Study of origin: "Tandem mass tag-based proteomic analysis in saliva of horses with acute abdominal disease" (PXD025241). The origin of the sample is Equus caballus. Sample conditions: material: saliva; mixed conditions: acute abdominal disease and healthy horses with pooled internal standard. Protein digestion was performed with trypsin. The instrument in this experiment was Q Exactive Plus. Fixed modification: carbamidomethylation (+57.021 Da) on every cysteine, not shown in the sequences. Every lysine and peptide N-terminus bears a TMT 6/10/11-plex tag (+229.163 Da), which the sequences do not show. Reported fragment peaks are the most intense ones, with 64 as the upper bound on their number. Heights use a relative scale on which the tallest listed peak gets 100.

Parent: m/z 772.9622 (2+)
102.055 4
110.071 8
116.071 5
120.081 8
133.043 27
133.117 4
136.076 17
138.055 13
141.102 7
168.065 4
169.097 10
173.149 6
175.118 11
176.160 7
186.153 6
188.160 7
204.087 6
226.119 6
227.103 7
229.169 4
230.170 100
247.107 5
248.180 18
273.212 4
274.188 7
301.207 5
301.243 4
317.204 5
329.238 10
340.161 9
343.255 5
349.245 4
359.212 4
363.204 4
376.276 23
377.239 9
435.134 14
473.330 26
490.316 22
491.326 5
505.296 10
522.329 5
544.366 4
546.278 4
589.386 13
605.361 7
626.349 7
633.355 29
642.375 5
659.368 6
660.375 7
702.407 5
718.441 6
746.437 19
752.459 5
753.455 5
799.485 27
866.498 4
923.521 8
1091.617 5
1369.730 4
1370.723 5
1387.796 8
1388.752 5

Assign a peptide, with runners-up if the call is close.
{"FQQIPGTAPK": 0.99}

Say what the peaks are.
| m/z | ion |
|---|---|
| 230.170 | tag ion |
| 633.355 | b3 |
| 799.485 | y6 |
| 473.330 | y2 |
| 376.276 | y1 |
| 746.437 | b4 |
| 505.296 | b2 |
| 377.239 | b1 |
| 120.081 | imm. F |
| 605.361 | a3 |
| 718.441 | a4 |
| 544.366 | y3 |
| 349.245 | a1 |

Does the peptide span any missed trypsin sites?
None were missed.

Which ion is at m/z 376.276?
Identity of m/z 376.276: y1 - the last residue (K), charge 1+.